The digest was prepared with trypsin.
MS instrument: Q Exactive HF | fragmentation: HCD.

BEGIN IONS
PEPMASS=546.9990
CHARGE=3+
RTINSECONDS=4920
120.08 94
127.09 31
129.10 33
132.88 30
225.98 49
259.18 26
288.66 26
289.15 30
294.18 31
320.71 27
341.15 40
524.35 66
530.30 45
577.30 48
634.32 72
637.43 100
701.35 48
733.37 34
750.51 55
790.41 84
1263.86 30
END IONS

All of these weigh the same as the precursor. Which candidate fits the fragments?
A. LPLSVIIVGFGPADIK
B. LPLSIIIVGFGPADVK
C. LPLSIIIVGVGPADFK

The peptide is LPLSIIIVGVGPADFK (C). Series b and y, matched ions: 0 for A, 5 for B and 8 for C.

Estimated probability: 99%
Assignments:
120.08,imm F
129.10,y1-H2O
289.15,y5²⁺
294.18,y2
524.35,b5
577.30,y5
634.32,y6
637.43,b6
750.51,b7
790.41,y8